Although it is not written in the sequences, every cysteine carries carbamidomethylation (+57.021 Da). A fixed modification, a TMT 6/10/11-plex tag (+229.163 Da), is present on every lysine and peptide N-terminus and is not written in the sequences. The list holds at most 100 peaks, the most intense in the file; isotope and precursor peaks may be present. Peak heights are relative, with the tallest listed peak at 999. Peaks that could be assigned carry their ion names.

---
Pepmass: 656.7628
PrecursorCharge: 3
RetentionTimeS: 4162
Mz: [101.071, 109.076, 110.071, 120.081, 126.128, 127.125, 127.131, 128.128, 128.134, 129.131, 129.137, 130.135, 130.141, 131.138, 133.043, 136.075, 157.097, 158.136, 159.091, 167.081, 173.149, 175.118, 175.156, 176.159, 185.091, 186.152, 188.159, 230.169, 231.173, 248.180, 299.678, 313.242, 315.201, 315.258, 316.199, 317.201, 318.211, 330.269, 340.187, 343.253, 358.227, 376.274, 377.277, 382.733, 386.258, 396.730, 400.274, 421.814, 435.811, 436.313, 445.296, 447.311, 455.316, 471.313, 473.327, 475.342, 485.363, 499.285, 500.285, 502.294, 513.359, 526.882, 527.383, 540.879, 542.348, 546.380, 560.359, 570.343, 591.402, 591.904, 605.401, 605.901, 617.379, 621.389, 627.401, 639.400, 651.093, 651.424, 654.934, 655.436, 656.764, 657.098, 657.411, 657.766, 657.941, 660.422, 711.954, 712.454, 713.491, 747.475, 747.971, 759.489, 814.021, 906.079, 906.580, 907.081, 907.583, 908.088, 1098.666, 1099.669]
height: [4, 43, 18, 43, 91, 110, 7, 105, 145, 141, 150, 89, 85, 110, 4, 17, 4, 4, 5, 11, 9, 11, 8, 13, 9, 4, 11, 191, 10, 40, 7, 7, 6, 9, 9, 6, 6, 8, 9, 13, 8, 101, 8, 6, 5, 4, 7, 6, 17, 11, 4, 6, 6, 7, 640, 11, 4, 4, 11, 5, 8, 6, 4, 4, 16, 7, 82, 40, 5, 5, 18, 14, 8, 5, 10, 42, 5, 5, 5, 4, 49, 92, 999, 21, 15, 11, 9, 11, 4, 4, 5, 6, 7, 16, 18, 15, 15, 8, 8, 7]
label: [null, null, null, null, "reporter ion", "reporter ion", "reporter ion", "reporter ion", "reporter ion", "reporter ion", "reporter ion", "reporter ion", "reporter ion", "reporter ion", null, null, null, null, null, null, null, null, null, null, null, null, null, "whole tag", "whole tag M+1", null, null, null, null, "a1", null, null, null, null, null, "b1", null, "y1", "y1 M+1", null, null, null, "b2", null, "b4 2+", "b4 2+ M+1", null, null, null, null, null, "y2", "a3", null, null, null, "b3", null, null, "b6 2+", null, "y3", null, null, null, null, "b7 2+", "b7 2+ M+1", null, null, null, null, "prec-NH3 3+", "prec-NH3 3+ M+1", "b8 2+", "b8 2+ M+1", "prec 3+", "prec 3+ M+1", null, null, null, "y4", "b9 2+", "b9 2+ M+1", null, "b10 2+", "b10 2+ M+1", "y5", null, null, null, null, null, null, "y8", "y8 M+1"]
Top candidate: LGLKPLEVNAVK
Posterior probability: 0.90
Modified residues: only the fixed ones; Mass error: -4.4 ppm; Explained intensity: 42%; Bond coverage: 10 of 11; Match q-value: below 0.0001; Source protein: U4/U6.U5 tri-snRNP-associated protein 1 (Sart1, Q9Z315); Location: 130-141; Measured neutral mass: 1967.267 Da; Order not fixed by the main ion series: P5-L6

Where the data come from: The sample was taken from Mus musculus. Experimental condition: material: CD4+ T cell blasts; extract: streptavidin affinity purification; mixed: p110δ-AviTag vs control pull-down, unstimulated vs TCR-stimulated. Enzyme: trypsin. Instrument used: Q Exactive Plus. Fragmentation used: HCD.